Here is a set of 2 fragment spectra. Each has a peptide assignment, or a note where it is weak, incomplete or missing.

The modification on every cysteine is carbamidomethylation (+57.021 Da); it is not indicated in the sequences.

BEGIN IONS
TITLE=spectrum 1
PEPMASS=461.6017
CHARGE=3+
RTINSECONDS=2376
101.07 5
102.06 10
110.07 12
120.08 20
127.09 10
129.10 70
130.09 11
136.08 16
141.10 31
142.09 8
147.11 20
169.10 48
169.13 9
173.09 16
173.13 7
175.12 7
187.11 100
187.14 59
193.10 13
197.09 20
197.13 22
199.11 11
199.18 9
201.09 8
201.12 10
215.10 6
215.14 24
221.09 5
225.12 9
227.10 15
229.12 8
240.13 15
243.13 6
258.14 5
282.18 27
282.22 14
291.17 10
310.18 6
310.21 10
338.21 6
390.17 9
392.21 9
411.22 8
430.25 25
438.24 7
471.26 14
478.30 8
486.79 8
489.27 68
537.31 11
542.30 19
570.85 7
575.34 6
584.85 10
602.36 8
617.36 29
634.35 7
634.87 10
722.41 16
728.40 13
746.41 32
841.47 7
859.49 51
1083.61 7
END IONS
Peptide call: D[Dehydrated]VLTIIEKPTGSK
Estimated confidence: leaning
Next best: DVLT[Dehydrated]IIEKPTGSK [doubtful]
Positional isomers that this scan does not fully resolve.
Observed mass: 1381.783 Da
Interpreted peaks for the first candidate: [(129.10, "y1-H2O"), (489.27, "y5"), (187.14, "internal LT-CO"), (859.49, "y8"), (169.10, "a2"), (746.41, "y7"), (617.36, "y6"), (282.18, "a3"), (430.25, "y8++"), (215.14, "internal LT"), (197.13, "internal LT-H2O"), (197.09, "b2"), (147.11, "y1"), (240.13, "internal EK-H2O"), (471.26, "y5-H2O"), (728.40, "y7-H2O"), (130.09, "y1-NH3"), (199.11, "internal PT"), (537.31, "y10++"), (584.85, "y11-H2O++"), (291.17, "y3"), (102.06, "immonium E"), (392.21, "y4"), (225.12, "internal IE-H2O"), (486.79, "y9++"), (411.22, "b4"), (841.47, "y8-H2O"), (310.18, "b3"), (243.13, "internal IE"), (258.14, "internal EK")]

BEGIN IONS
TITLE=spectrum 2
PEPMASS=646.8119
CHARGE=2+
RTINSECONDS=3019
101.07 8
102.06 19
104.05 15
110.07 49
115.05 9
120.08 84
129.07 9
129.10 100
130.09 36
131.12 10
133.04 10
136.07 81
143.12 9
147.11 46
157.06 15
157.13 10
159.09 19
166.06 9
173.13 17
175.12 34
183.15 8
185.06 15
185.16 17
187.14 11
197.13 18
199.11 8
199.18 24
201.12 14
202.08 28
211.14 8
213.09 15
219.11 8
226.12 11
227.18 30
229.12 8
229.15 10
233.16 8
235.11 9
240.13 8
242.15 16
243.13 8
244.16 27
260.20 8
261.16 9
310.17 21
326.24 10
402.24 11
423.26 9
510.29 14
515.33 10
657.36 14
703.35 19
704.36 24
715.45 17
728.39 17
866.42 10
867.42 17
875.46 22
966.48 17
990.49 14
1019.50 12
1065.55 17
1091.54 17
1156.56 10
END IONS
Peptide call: SNTDFAFSLYK
Estimated confidence: confident
Share of listed intensity explained: 43%; Observed mass: 1291.609 Da
Interpreted peaks: [(129.10, "y1-H2O"), (120.08, "immonium F"), (136.07, "immonium Y"), (147.11, "y1"), (130.09, "y1-NH3"), (202.08, "b2"), (875.46, "y7"), (310.17, "y2"), (728.39, "y6"), (1091.54, "y9"), (185.06, "b2-NH3"), (657.36, "y5"), (990.49, "y8"), (510.29, "y4"), (423.26, "y3")]

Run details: Digest: trypsin. Note that the instrument was Q Exactive HF-X.